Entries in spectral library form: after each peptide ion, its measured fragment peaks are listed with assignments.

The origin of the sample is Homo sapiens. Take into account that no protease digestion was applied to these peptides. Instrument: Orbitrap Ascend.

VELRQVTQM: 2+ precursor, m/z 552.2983
120.081 126
129.102 64
132.081 53
132.102 25
133.032 21
135.036 20
136.076 64
150.058 40 y(1)
156.122 23
159.092 142
165.055 35
170.060 75
182.081 46
186.128 40
187.087 28
201.124 91 a(2)
203.122 25
207.113 44
213.087 19
213.139 52
219.134 37
230.114 36
235.107 23
235.121 17
241.134 184
243.135 22
258.160 335
259.123 44
260.108 67 y(2)-H2O
261.091 75 y(2)-NH3
269.129 50
269.160 22
278.118 20 y(2)
286.155 57
309.228 34
318.111 18
333.155 19
344.128 24
347.230 17
349.222 47
362.138 37 y(3)-NH3
366.146 25
366.214 50
384.156 38
404.739 29 b(7)-H2O 2+
435.334 71
446.271 27
450.663 22
453.344 422
455.250 69
457.230 63
470.693 20
472.175 22
472.281 24
478.282 17
478.709 34
486.274 20
486.752 44
495.252 21
496.284 20
498.305 24 b(4)
506.260 25
534.776 26
543.802 18
544.256 92
575.314 78
580.357 20
600.332 22
626.280 26
626.362 67 b(5)
686.349 31
688.298 18
697.436 39 a(6)
704.357 125
706.306 27
708.412 19 b(6)-NH3
709.405 19
725.432 208 b(6)
762.391 19 y(6)
773.403 17
782.451 27
798.343 21
798.486 18 a(7)
801.373 36
808.471 64 b(7)-H2O
819.385 999
826.480 217 b(7)
840.436 29
844.470 42
869.379 40
875.471 107 y(7)
886.405 17
918.454 271
954.538 79 b(8)
955.553 42
956.405 27
972.500 36
973.464 62
1004.520 17 y(8)
1102.647 97
Confidence in the match: 99%

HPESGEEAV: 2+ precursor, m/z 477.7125
110.071 155 immonium H
116.071 26
118.086 112 y(1)
129.066 33
129.102 244
130.050 38
132.102 47
143.082 25
143.118 33
147.800 23
152.057 25
157.134 26
161.424 20
166.054 25
169.283 22
173.093 55
189.088 25
189.123 154 y(2)
197.129 39
201.087 50
203.140 25
209.104 27
221.085 74
235.119 214 b(2)
240.097 48
240.133 38
241.082 47
243.133 121
257.261 27
259.606 23
262.643 13
276.639 41
282.052 28
283.142 26
296.104 40
298.161 35
319.134 28 b(6) 2+
346.151 102 b(3)-H2O
357.205 35
364.163 33 b(3)
365.648 28
370.123 50
377.204 37
383.654 31 b(7) 2+
390.213 32
397.215 30
397.699 67
398.238 42
398.727 37
404.209 70
412.197 51
412.728 48
414.211 91
420.703 56
437.240 31
442.173 43
449.727 46
451.192 41 b(4)
468.236 41
468.767 39
469.245 146
469.760 36
471.267 78
508.216 63 b(5)
514.609 31
523.277 295
551.268 729
594.312 66
619.249 89 b(6)-H2O
622.309 890
637.257 338 b(6)
669.335 78
693.344 559
696.418 75
720.298 62 y(7)
722.347 71
738.309 85 a(7)
748.291 362 b(7)-H2O
766.301 999 b(7)
781.380 71
791.342 62
809.371 145
819.328 241 b(8)-H2O
822.382 568
822.451 103
825.460 64
837.337 644 b(8)
953.374 243
953.498 420
953.558 477
Confidence in the match: 99%

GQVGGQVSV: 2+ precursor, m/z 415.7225
115.050 19
118.086 77 y(1)
120.081 32
129.066 68
129.102 23
132.077 13
132.101 11
133.086 424
136.076 15
141.066 24
141.102 14
152.034 80
159.113 122
169.061 173 b(2)-NH3
177.112 158
182.129 12
183.113 34
186.087 234 b(2)
187.108 67 y(2)-H2O
195.123 18
198.087 10
200.139 14
205.118 329 y(2)
211.107 10
216.123 15
221.139 41
228.134 12
231.145 39
239.149 35
240.134 48
243.109 93 internal-GGQ
261.133 21
265.165 17
268.129 18 b(3)-NH3
275.149 10
283.142 12
283.175 89
285.156 93 b(3)
297.156 67
304.186 22 y(3)
313.186 13
314.182 29 a(4)
324.166 11 b(4)-H2O
325.150 39 b(4)-NH3
327.201 106
339.201 17
342.178 180 b(4)
349.150 10
349.185 18
353.218 13
354.178 25
359.203 12
366.178 11
369.293 26
371.228 999
382.173 12 b(5)-NH3
394.172 40
395.185 19
396.224 51
399.199 28 b(5)
411.164 13
411.199 26
412.183 10
413.251 24
424.220 20
429.210 45
436.183 28
440.735 14
441.245 44
453.213 15
453.247 12
465.209 21
467.240 14
483.254 10
492.220 20
493.205 46
499.264 11 a(6)
509.248 30 b(6)-H2O
510.228 67 b(6)-NH3
510.272 12
515.294 20
527.258 89 b(6)
528.280 61 y(6)-H2O
548.770 15
579.255 11
581.306 28
591.287 14
592.271 17
608.315 22 b(7)-H2O
609.300 31 b(7)-NH3
614.292 15
626.325 38 b(7)
645.358 12 y(7)
695.349 14 b(8)-H2O
713.368 16
Confidence in the match: 99%

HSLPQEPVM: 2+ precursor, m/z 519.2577
110.071 51 immonium H
120.081 50
129.102 34
132.102 69
133.032 53
135.036 26
136.076 147
145.097 31
149.045 257
150.058 87 y(1)
155.081 21
163.061 23
165.055 46
169.134 206
173.092 99
173.129 24
182.081 75
183.150 19
184.109 21
185.092 30
197.128 97
201.087 41
201.123 23
203.139 36
212.103 23
215.139 24
219.133 31
221.084 107
223.064 46
225.098 55 b(2)
226.083 28
226.119 31
235.145 30
237.124 37
239.096 21
249.127 20 y(2)
281.051 999
282.151 30 b(5) 2+
290.161 29
292.130 27
299.062 362
302.161 21
304.187 20
320.172 23 b(3)-H2O
326.966 64
338.161 18 b(6)-NH3 2+
338.183 98 b(3)
341.018 123
344.977 113
346.180 125 y(3)
346.672 106 b(6) 2+
355.161 112 internal-PQE
359.029 53
401.157 24
407.157 27
409.671 86
414.235 24
415.037 301
444.173 39
462.205 38
468.245 26 internal-LPQE
469.738 19
476.160 21
482.239 19
501.224 24
503.108 23
510.686 19
535.219 28
563.295 112 b(5)
579.247 21
588.344 18
589.223 19
607.236 56
636.266 20
646.333 20
664.341 41 a(6)
674.326 70 b(6)-H2O
692.335 718 b(6)
702.362 24
703.367 42
735.300 34
740.290 37
757.318 42
773.442 52
789.391 49 b(7)
801.302 37
808.355 73
811.367 29
818.330 97
819.303 24
836.339 23
837.500 23
839.358 71
856.387 22
888.454 114 b(8)
889.363 34
907.377 47
1019.450 302
1036.623 165
1264.591 45
Confidence in the match: 99%

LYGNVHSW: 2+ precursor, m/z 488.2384
110.071 137 immonium H
113.587 20
119.049 36
120.081 226
129.102 152
132.102 192
133.086 31
135.036 57
136.076 881 immonium Y
141.066 25
144.790 22
155.082 39
155.118 21
157.182 22
159.092 30 immonium W
167.082 26
173.093 61
183.150 65
184.073 22
185.129 22
187.109 25
188.071 39
189.124 31
197.129 58
199.072 25
201.087 44
201.124 51
203.140 38
211.144 31
217.134 87
219.134 83
225.098 132
227.315 21
228.134 26
229.119 46
233.165 27
237.135 32
240.135 40
243.134 242
244.093 44
245.129 36
245.187 48
249.160 734 a(2)
277.155 90 b(2)
288.119 26
292.129 52 y(2)
306.146 37
334.176 33 b(3)
343.161 33
355.070 39
356.188 65
357.216 40
380.205 113
408.199 251 internal-GNVH
408.652 32
411.177 86 y(3)-H2O
429.188 298 y(3)
429.268 31
431.697 29 y(7) 2+
438.728 31
441.197 49
453.196 26
470.294 37
472.240 57
477.220 36
495.232 219
528.259 41 y(4)
543.273 102
569.294 44
571.262 133
583.279 47
600.298 59
614.316 97
618.312 117
642.303 44 y(5)
656.311 40
658.293 45
660.321 183
673.321 35
681.314 152 y(6)-H2O
682.307 41
696.379 41
699.322 999 y(6)
703.361 55
713.362 94
714.383 210
731.352 395
732.366 38
757.431 63
772.390 106
775.453 35
826.431 46
828.449 683
843.432 133
844.353 53
844.453 276
856.525 239
862.386 650 y(7)
1042.587 166
1201.593 128
Confidence in the match: 99%